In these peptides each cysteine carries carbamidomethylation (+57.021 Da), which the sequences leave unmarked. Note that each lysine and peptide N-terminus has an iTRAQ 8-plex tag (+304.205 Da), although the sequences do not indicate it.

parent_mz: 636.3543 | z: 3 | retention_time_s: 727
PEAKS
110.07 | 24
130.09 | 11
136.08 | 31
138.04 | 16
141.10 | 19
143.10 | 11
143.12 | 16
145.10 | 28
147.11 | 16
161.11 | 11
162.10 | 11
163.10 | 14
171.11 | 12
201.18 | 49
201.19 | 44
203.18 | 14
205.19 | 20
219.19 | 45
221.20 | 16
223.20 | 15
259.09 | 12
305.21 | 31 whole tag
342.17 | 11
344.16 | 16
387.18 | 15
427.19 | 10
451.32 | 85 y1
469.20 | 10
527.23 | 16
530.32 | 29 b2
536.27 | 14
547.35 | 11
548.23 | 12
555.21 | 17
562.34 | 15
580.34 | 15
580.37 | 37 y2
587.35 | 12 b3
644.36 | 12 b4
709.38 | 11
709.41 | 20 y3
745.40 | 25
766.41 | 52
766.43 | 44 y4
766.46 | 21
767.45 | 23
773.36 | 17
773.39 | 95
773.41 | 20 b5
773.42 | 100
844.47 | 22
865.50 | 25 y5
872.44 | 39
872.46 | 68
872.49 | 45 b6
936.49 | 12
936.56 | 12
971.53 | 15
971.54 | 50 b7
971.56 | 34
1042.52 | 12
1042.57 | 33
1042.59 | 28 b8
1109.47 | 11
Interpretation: PQGGEVVAVGEEK (prob. 99%)
Formula: C69[13C]14H139N21[15N]2O27 | Matched intensity: 27% | Bonds covered: 11 of 12 | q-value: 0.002 | Precursor neutral mass: 1906.041 Da | Stretches of unproven order: P1-Q2

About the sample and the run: The sample comes from Arachis hypogaea. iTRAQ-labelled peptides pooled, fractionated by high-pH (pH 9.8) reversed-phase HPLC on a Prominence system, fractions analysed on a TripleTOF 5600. Experimental condition: run type: fraction series; material: shell; extract: high-pH reversed-phase peptide fraction; itraq channels: mixed treatment conditions. The proteins underwent trypsin digestion. Source instrument: TripleTOF 5600.